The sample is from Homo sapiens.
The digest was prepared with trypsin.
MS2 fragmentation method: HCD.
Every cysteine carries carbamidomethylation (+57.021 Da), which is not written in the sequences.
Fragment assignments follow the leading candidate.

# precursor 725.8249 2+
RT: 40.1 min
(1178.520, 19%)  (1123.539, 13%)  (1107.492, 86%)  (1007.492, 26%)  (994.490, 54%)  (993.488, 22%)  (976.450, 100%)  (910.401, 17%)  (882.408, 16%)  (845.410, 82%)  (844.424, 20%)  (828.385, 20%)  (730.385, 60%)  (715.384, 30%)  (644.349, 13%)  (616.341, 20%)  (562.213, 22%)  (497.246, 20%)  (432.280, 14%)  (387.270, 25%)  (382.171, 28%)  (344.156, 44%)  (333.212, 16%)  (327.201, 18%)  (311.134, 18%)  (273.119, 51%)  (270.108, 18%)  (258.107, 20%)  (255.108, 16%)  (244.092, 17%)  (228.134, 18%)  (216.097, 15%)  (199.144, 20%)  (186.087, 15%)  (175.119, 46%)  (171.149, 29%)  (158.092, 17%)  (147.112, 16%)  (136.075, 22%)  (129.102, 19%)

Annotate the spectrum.
175.119 -> y1 +R, 387.270 -> y3 +LV, 616.341 -> y5 +ND, 730.385 -> y6 +N, 845.410 -> y7 +N(+0.98), 976.450 -> y8 +M, 1107.492 -> y9 +M, 1178.520 -> y10 +A, 273.119 -> b3 +ASN, 344.156 -> b4 +A, 158.092 -> y1-NH3, 828.385 -> y7-NH3, 255.108 -> b3-H2O, 186.087 -> int(NA)

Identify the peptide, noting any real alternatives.
ASNAMMN(+0.98)NNDLVR
Match probability: 95%
Probably co-isolated: VVQEPGDYEVSVK [z=2] - 147.112 -> y1, 199.144 -> b2, 327.201 -> b3, 333.212 -> y3, 432.280 -> y4, 993.488 -> y9